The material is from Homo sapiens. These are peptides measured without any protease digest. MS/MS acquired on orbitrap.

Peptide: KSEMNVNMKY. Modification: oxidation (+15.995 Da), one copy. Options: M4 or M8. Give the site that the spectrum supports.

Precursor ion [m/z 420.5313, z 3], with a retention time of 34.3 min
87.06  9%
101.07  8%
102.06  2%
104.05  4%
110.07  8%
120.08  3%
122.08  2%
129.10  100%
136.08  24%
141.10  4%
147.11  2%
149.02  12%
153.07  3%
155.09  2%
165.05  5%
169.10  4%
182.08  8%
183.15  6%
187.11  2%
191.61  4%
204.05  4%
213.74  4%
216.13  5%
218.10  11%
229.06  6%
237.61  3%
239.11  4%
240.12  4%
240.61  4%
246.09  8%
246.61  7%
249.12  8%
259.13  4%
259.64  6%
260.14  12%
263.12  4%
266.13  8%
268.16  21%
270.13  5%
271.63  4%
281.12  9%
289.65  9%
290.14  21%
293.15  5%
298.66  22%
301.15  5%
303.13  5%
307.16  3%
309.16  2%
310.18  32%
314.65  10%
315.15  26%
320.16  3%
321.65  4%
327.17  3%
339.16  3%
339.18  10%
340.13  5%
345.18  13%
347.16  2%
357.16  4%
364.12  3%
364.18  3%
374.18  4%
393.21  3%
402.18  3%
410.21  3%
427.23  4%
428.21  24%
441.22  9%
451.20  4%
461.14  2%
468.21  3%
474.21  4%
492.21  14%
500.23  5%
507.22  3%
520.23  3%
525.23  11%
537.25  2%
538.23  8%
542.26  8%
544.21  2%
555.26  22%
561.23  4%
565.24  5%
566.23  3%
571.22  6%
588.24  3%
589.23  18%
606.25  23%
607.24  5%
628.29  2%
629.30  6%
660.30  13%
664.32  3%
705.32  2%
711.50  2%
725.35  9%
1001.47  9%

Looking at b4 at 492.21, y4 at 555.26 and b5 at 606.25, the match is with M4, not with M8. So it is M4: KSEM[Oxidation]NVNMKY.

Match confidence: 99%
Peak assignments: immonium N at 87.06, immonium E at 102.06, immonium M at 104.05, immonium Y at 136.08, y1 at 182.08, b2 at 216.13, b4-H2O++ at 237.61, b4++ at 246.61, y2-NH3 at 293.15, y2 at 310.18, b3-H2O at 327.17, b3 at 345.18, internal SEM[Oxidation] at 364.12, b4-CH4SO at 428.21, y3 at 441.22, b4-H2O at 474.21, b4 at 492.21, y4-H2O at 537.25, y4-NH3 at 538.23, b5-CH4SO at 542.26, y4 at 555.26, b5-H2O at 588.24, b5-NH3 at 589.23, b5 at 606.25, b6 at 705.32